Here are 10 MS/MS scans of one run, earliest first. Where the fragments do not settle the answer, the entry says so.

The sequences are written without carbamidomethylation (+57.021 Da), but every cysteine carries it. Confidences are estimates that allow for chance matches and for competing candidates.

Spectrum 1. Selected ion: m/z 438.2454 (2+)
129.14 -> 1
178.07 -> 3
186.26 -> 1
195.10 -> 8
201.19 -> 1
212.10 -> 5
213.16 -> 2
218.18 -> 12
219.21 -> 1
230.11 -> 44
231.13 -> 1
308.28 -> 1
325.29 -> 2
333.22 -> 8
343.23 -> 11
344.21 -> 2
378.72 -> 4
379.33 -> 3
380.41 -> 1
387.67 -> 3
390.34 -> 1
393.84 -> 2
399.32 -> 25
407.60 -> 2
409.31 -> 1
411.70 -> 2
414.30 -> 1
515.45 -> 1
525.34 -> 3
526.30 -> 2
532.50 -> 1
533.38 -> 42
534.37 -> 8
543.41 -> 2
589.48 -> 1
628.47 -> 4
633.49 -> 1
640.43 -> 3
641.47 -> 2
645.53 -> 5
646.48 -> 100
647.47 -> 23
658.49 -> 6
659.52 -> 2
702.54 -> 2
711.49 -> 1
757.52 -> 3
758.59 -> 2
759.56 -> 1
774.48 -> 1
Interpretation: TQITVN[Deamidated]AK, 99%
Mass error: +0.3 ppm
Matched intensity: 76%
Species: Mesomycoplasma hyopneumoniae
Stretches of unproven order: T1-Q2, T4-V5, A7-K8
Fragment ions:
212.10 b2-H2O
218.18 y2
230.11 b2
333.22 y3
343.23 b3
525.34 b5-H2O
533.38 y5
534.37 y5 isotope
543.41 b5
628.47 y6-H2O
640.43 b6-H2O
646.48 y6
647.47 y6 isotope
658.49 b6
659.52 b6 isotope
757.52 y7-NH3
758.59 y7-NH3 isotope

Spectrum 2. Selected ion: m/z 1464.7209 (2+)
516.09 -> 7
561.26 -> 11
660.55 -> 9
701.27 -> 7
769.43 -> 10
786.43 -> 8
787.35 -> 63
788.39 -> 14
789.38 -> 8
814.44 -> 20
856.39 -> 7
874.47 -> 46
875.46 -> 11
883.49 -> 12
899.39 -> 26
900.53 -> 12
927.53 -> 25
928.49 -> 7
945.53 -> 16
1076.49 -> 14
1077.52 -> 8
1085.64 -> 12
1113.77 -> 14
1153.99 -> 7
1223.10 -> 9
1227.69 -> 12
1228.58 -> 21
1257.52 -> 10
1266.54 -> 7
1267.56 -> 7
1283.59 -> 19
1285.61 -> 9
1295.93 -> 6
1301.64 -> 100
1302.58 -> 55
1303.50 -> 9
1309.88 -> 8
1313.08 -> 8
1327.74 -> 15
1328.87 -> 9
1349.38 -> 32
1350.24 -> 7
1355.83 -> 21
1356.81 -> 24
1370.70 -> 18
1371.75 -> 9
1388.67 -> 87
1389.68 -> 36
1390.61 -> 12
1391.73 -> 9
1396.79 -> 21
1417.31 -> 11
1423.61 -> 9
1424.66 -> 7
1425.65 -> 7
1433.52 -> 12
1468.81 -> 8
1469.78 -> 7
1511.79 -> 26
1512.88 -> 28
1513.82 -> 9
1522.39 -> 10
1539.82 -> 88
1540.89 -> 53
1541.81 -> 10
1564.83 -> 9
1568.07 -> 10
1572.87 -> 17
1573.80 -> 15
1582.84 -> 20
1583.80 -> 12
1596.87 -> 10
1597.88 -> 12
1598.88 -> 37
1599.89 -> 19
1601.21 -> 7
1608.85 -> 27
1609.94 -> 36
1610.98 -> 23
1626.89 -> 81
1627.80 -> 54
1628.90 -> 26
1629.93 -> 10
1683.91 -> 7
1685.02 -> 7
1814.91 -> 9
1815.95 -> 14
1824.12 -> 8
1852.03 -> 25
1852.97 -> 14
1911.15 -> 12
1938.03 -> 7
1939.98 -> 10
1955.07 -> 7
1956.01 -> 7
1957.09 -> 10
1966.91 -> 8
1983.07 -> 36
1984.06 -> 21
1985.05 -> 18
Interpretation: TEREGQLIWNQLASPQMASPETSPEK via the M+1 peak, 65%; alternatively TEREGQLIWN[Deamidated]QLASPQMASPETSPEK, 20%; alternatively TEREGQLIWNQ[Deamidated]LASPQMASPETSPEK, 5%
The extra dalton could be deamidation or an isotope peak.
Species: Mesomycoplasma hyopneumoniae
Fragment ions under the best match:
561.26 y5
701.27 b6
769.43 y7-H2O
786.43 a7
787.35 y7
788.39 y7 isotope
814.44 b7
856.39 y8-H2O
874.47 y8
875.46 y8 isotope
927.53 b8
945.53 y9
1076.49 y10
1077.52 y10 isotope
1085.64 a9
1227.69 b10
1283.59 y12-H2O
1301.64 y12
1302.58 y12 isotope
1327.74 a11
1349.38 y24++
1355.83 b11
1370.70 y13-H2O
1371.75 y13-H2O isotope
1388.67 y13
1389.68 y13 isotope
1468.81 b12
1469.78 b12 isotope
1511.79 a13
1539.82 b13
1540.89 b13 isotope
1572.87 y15
1573.80 y15 isotope
1598.88 a14
1608.85 b14-H2O
1626.89 b14
1627.80 b14 isotope
1683.91 y16-NH3
1685.02 y16-NH3 isotope
1814.91 y17
1852.03 b16
1852.97 b16 isotope
1955.07 a17
1983.07 b17
1984.06 b17 isotope

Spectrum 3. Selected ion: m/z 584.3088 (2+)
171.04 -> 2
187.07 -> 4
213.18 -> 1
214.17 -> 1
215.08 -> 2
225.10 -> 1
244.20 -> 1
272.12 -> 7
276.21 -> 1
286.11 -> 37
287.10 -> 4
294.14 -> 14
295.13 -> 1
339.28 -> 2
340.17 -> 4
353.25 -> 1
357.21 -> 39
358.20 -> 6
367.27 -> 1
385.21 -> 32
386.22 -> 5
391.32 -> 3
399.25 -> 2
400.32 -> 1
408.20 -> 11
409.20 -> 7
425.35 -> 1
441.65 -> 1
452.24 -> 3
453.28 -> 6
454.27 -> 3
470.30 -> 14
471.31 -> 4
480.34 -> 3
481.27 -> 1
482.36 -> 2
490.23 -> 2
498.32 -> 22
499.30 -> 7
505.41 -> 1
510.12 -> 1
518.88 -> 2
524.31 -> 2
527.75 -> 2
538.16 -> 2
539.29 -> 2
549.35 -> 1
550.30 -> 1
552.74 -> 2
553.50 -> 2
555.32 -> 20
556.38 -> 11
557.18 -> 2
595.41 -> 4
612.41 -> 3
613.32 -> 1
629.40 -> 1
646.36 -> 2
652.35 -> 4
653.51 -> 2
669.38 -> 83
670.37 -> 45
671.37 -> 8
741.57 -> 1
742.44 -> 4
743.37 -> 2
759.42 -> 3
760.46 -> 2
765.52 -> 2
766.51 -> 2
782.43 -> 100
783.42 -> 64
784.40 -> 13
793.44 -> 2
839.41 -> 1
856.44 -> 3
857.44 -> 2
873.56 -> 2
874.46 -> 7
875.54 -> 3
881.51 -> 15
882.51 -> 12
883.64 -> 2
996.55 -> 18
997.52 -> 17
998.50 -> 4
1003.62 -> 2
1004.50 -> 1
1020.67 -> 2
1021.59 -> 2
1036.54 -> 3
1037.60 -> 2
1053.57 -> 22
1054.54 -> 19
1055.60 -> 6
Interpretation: IGDVINFN[Deamidated]FK, 70%; alternatively IGDVIN[Deamidated]FNFK, 25%
Positional isomers that this scan does not fully resolve.
Species: Mesomycoplasma hyopneumoniae
Fragment ions under the best match:
286.11 b3
294.14 y2
357.21 a4
385.21 b4
386.22 b4 isotope
409.20 y3
470.30 a5
480.34 b5-H2O
498.32 b5
595.41 b6-NH3
612.41 b6
613.32 b6 isotope
652.35 y5-H2O
653.51 y5-H2O isotope
670.37 y5
671.37 y5 isotope
742.44 b7-NH3
743.37 b7-NH3 isotope
759.42 b7
783.42 y6
784.40 y6 isotope
856.44 b8-H2O
874.46 b8
875.54 b8 isotope
882.51 y7
883.64 y7 isotope
997.52 y8
998.50 y8 isotope
1003.62 b9-H2O
1021.59 b9
1036.54 y9-H2O
1054.54 y9
1055.60 y9 isotope

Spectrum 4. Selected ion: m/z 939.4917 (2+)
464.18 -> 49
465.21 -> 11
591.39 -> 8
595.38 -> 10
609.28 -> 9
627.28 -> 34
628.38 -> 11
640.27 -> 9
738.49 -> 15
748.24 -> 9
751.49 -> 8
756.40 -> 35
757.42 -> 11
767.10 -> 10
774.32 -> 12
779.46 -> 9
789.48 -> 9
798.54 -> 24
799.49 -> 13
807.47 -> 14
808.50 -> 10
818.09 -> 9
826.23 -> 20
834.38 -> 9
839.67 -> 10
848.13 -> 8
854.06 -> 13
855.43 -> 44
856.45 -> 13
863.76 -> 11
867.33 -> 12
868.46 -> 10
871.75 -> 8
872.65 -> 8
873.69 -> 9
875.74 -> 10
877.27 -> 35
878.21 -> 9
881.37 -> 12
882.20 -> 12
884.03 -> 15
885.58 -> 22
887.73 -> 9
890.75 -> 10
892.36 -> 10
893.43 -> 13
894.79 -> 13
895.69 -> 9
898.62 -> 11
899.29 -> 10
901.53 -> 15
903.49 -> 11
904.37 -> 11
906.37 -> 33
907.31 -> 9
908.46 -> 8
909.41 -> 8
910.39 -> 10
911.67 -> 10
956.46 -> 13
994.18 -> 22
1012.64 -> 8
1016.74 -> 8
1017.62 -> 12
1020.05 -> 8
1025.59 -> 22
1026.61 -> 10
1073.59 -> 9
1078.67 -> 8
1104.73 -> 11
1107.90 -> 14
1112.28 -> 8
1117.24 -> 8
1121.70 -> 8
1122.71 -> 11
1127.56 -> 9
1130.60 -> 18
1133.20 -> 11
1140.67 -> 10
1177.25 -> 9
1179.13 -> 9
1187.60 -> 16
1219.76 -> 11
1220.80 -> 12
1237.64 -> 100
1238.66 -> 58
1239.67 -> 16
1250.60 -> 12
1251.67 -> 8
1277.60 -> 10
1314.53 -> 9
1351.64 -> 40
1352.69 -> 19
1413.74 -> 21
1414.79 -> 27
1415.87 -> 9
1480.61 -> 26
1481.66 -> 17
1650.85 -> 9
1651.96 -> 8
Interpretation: IIGLENPDGLVEYPYGK via the M+1 peak, 99%
Matched intensity: 41%
Species: Mesomycoplasma hyopneumoniae
Stretches of unproven order: G3-L4, G9-L10, P14-K17
Fragment ions:
464.18 y4
465.21 y4 isotope
609.28 y5-H2O
627.28 y5
628.38 y5 isotope
640.27 b6
756.40 y6
757.42 y6 isotope
834.38 b8-H2O
855.43 y7
856.45 y7 isotope
1025.59 y9
1026.61 y9 isotope
1121.70 b11
1140.67 y10
1237.64 y11
1238.66 y11 isotope
1250.60 b12
1251.67 b12 isotope
1351.64 y12
1352.69 y12 isotope
1413.74 b13
1480.61 y13
1481.66 y13 isotope
1650.85 y15
1651.96 y15 isotope

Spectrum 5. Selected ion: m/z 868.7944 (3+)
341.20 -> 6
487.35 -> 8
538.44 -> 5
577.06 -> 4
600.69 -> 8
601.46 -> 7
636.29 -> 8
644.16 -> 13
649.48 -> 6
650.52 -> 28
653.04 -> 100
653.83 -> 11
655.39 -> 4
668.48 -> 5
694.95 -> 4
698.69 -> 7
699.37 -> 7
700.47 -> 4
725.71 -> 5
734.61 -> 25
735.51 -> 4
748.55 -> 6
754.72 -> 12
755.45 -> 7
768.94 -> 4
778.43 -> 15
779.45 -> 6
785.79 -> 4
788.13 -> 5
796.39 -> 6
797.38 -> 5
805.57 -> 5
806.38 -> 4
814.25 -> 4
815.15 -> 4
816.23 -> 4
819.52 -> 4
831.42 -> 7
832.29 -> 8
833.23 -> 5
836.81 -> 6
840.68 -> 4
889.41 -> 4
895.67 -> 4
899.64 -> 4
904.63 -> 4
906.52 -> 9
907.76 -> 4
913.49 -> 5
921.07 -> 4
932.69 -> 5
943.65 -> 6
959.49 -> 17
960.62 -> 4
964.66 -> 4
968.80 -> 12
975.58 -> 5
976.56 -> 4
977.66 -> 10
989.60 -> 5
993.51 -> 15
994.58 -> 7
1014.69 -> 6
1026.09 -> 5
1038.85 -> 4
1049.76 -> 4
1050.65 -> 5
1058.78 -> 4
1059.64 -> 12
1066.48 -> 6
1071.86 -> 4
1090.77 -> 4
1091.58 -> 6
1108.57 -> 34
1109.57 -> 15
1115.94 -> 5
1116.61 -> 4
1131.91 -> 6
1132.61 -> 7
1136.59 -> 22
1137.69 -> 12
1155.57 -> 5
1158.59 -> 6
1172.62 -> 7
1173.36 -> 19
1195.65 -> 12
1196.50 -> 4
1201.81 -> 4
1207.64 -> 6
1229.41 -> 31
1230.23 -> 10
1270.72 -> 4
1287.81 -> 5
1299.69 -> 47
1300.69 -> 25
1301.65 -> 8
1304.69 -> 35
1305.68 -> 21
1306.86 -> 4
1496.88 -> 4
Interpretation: KLVPVMYTGFYPVDSQQYNLLK via the M+1 peak, 99%
Matched intensity: 57%
Species: Mesomycoplasma hyopneumoniae
Stretches of unproven order: K1-V3, P4-M6, T8-G9, N19-L21
Fragment ions:
341.20 b3
487.35 y4
650.52 b11++ or y5
653.04 y11++
668.48 b6
734.61 y12++
748.55 b13++
778.43 y6
779.45 y6 isotope
831.42 b7
906.52 y7
913.49 b16++
959.49 y16-H2O++
968.80 y16++ or b17-H2O++
977.66 b17++
989.60 b9
993.51 y8
994.58 y8 isotope
1091.58 y9-NH3
1108.57 y9
1109.57 y9 isotope
1136.59 b10
1137.69 b10 isotope
1207.64 y10
1229.41 b21++
1299.69 b11
1300.69 b11 isotope
1304.69 y11
1305.68 y11 isotope

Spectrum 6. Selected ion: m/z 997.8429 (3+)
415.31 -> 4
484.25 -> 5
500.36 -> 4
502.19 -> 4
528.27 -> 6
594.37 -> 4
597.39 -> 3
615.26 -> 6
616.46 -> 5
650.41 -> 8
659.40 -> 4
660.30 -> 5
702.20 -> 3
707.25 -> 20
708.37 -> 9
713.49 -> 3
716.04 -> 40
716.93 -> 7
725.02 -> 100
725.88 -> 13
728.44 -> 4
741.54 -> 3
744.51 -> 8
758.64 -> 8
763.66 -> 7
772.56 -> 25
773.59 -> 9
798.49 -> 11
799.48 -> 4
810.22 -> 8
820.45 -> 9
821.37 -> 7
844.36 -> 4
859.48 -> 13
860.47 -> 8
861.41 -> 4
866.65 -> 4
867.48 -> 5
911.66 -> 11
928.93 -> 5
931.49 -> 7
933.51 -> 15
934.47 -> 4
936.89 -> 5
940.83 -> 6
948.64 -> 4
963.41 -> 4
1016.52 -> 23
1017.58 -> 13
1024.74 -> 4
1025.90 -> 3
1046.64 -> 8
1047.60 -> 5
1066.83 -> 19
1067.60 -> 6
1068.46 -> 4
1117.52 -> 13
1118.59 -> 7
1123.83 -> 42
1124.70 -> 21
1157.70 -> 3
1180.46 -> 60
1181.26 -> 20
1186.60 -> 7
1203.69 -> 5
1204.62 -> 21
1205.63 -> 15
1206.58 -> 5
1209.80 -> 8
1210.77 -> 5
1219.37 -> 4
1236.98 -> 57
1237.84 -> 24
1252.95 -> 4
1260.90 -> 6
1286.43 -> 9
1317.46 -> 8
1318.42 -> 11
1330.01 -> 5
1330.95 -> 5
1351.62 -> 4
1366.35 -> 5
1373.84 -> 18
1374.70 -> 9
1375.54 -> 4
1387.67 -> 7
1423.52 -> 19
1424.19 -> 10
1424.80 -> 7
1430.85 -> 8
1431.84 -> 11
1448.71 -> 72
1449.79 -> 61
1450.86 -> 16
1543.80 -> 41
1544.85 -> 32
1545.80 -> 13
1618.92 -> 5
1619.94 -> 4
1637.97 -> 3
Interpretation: SMDSVIINRPFIGIPFSEEDQQEIVK, 99%
Mass error: +0.3 ppm
Matched intensity: 61%
Species: Mesomycoplasma hyopneumoniae
Stretches of unproven order: S1-S4, N8-R9, P10-F11, Q21-V25
Fragment ions:
502.19 b5-H2O
615.26 b6-H2O
716.04 b13++
725.02 y12++
728.44 b7-H2O
744.51 y6
772.56 b14++ or y13-H2O++
810.22 y14++
859.48 y7
866.65 y15++
1016.52 b9
1017.58 b9 isotope
1066.83 y18++ or b19++
1117.52 y9
1118.59 y9 isotope
1123.83 y19++
1180.46 y20++
1186.60 y10-H2O
1204.62 y10
1205.63 y10 isotope
1236.98 y21++
1286.43 y22++
1351.62 y11
1373.84 b24++ or b12
1423.52 b25++
1430.85 b13
1448.71 y12
1449.79 y12 isotope
1543.80 b14
1544.85 b14 isotope
1618.92 y14
1619.94 y14 isotope

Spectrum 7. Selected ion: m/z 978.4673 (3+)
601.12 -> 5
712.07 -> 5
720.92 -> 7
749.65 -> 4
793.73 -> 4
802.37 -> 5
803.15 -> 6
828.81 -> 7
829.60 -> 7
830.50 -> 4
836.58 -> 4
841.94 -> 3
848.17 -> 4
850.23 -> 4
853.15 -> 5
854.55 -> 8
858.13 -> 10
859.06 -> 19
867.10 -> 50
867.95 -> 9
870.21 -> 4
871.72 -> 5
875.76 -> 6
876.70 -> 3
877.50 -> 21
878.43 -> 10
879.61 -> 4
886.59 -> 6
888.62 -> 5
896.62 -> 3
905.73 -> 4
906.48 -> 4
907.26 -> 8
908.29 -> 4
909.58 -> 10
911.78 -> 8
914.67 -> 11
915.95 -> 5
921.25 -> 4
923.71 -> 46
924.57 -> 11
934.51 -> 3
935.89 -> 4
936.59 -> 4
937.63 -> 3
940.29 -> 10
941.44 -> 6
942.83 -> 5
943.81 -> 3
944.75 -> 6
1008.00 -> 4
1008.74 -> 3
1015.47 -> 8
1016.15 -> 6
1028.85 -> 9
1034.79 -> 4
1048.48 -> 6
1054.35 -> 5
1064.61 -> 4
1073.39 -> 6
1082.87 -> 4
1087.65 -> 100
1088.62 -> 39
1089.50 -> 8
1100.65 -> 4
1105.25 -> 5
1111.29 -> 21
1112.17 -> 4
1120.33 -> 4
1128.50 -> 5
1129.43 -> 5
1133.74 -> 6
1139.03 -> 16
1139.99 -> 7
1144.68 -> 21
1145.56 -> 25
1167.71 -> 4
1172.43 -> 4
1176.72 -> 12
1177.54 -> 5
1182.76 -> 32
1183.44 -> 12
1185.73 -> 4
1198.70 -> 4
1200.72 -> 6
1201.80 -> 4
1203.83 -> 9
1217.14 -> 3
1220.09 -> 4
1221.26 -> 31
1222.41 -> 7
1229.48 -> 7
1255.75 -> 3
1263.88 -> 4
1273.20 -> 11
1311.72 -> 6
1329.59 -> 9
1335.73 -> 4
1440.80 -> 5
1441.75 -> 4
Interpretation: AYNYDGQKEEIEYEIPIPEDLFEK via the M+1 peak, 80%
Fragment ions:
858.13 b14-H2O++
867.10 b14++
877.50 y7
878.43 y7 isotope
914.67 b15-H2O++
923.71 b15++
940.29 b8
941.44 b8 isotope
1028.85 b17++
1087.65 y9
1088.62 y9 isotope
1144.68 y19-H2O++
1200.72 y10
1201.80 y10 isotope
1329.59 y11

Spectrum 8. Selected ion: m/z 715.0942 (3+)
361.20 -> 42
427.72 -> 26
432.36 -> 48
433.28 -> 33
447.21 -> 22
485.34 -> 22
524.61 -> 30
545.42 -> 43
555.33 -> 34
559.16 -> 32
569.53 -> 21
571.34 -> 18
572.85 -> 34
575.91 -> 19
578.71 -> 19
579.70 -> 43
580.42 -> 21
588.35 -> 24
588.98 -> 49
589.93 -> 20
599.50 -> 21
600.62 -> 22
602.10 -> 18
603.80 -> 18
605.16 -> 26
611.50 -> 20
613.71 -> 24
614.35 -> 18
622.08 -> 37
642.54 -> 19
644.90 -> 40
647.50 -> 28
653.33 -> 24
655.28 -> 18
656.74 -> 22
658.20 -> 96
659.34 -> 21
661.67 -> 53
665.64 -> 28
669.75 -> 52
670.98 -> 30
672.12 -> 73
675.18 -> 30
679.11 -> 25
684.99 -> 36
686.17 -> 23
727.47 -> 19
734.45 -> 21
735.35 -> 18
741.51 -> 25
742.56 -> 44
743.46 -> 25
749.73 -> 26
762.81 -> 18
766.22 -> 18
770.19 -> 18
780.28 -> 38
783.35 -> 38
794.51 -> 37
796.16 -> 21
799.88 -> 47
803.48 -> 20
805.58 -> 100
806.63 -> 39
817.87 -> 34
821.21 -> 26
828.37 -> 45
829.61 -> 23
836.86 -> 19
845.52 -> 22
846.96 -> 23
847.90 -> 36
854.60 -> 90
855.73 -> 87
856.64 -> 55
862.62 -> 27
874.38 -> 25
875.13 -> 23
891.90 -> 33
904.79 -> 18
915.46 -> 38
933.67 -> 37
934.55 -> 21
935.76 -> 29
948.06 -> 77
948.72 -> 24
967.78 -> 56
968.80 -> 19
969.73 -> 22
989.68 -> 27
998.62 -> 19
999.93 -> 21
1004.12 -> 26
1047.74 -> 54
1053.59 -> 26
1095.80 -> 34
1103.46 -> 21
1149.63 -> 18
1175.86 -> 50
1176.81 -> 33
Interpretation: RIVSVGELLQNQFLIALTK via the M+1 peak, 99%
Matched intensity: 31%
Species: Mesomycoplasma hyopneumoniae
Stretches of unproven order: R1-V5, F13-L14
Fragment ions:
361.20 y3
432.36 y4
524.61 y9++
545.42 y5
588.35 y10++
644.90 y11++
669.75 b12++
741.51 b7
766.22 y13++
794.51 y14++
799.88 b14++
805.58 y7
806.63 y7 isotope
854.60 b8
891.90 b16++
933.67 y8
934.55 y8 isotope
948.06 b17++
998.62 b18++
1047.74 y9
1095.80 b10
1175.86 y10
1176.81 y10 isotope

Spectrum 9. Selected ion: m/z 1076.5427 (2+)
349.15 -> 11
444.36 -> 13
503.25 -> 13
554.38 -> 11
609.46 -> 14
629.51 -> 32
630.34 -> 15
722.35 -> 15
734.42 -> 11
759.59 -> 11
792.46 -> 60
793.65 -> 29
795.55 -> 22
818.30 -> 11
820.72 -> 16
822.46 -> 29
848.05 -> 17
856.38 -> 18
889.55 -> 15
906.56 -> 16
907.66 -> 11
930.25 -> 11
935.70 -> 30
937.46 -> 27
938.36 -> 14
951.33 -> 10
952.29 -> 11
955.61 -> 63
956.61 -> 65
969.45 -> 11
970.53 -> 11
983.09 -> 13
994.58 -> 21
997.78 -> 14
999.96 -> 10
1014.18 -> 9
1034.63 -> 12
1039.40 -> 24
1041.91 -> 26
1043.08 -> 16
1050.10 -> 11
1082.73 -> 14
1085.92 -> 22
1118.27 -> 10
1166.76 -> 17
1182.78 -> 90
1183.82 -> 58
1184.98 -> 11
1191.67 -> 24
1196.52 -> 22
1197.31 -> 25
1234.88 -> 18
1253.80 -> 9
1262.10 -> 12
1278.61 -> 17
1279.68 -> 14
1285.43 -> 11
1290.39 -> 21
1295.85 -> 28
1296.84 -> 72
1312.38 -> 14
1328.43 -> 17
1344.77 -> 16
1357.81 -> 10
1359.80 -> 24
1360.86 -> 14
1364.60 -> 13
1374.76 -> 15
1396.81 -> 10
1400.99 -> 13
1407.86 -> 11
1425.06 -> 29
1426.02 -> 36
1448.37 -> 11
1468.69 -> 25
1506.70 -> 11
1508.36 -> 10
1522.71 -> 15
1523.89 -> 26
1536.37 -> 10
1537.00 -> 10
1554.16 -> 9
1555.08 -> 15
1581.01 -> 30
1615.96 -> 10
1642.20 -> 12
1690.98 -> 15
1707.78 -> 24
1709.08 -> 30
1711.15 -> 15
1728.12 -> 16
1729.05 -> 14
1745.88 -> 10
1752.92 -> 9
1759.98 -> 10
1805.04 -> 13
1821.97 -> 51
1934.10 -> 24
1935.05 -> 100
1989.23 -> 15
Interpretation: FEFSSEELLN[Deamidated]YYGQLLAK, 70%; alternatively FEFSSEELLNYYGQLLAK via the M+1 peak, 20%
The extra dalton could be deamidation or an isotope peak.
Species: Mesomycoplasma hyopneumoniae
Fragment ions under the best match:
444.36 y4
629.51 y6
630.34 y6 isotope
792.46 y7
793.65 y7 isotope
856.38 b7
955.61 y8
969.45 b8
1082.73 b9
1166.76 y10-NH3
1296.84 y11
1407.86 y12-H2O
1426.02 y12
1506.70 b12-NH3
1523.89 b12
1555.08 y13
1581.01 b13
1690.98 b14-H2O
1821.97 b15
1935.05 b16

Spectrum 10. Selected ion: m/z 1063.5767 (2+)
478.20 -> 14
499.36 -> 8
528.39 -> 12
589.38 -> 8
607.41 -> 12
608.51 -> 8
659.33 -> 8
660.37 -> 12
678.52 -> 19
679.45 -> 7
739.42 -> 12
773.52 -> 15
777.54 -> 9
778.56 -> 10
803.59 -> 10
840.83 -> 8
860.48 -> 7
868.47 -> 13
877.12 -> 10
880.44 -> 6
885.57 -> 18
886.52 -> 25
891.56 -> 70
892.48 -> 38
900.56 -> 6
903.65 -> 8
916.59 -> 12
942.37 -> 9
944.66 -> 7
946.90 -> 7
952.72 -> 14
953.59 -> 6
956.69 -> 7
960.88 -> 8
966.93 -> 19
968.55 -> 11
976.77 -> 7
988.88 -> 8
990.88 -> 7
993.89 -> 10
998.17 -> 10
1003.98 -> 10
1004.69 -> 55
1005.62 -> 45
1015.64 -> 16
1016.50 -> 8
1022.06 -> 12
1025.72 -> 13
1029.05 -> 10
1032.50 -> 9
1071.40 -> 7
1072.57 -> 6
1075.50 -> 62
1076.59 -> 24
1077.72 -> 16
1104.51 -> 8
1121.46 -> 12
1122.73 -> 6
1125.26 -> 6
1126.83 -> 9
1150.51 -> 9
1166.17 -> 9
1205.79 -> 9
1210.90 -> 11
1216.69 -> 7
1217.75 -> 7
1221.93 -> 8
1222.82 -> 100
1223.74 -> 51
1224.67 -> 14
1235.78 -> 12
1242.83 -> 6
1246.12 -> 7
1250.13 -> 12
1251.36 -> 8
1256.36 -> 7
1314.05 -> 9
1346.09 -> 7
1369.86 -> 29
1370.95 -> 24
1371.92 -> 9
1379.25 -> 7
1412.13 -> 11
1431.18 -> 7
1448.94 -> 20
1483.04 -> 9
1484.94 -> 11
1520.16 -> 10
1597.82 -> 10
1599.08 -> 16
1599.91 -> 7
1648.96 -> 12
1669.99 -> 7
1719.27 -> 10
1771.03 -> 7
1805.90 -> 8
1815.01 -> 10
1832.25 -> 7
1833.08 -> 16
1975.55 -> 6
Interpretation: IIETANNFFALN[Deamidated]VAEAIFK, 85%
Mass error: +13.8 ppm
Matched intensity: 30%
Species: Mesomycoplasma hyopneumoniae
Stretches of unproven order: I1-E3, N7-F8, F9-A10, L11-N12, A16-I17, F18-K19
Fragment ions:
478.20 y4
528.39 b5
589.38 y5-H2O
607.41 y5
660.37 y6-H2O
678.52 y6
679.45 y6 isotope
739.42 b7-NH3
777.54 y7
885.57 b8-H2O
886.52 b8-NH3
903.65 b8
1005.62 y9
1032.50 b9-H2O
1104.51 b10-NH3
1121.46 b10
1205.79 y11-H2O
1216.69 b11-H2O
1217.75 b11-NH3
1223.74 y11
1224.67 y11 isotope
1448.94 b13
1484.94 y13
1599.08 y14
1599.91 y14 isotope
1648.96 b15
1669.99 y15
1771.03 y16
1815.01 b17-H2O
1833.08 b17

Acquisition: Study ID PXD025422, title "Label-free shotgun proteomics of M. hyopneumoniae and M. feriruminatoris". Species in the dataset: Mesomycoplasma hyopneumoniae 232 and Mycoplasma feriruminatoris. Sample conditions: strain: 232; material: cells; medium: Hayflick medium without glucose with 0.5% sodium pyruvate; time: 48 h growth. Enzyme used for proteolysis: trypsin. Fragmentation was carried out by CID, with LTQ Orbitrap Velos as the instrument. The fragment scans are low resolution (about ±0.5 m/z).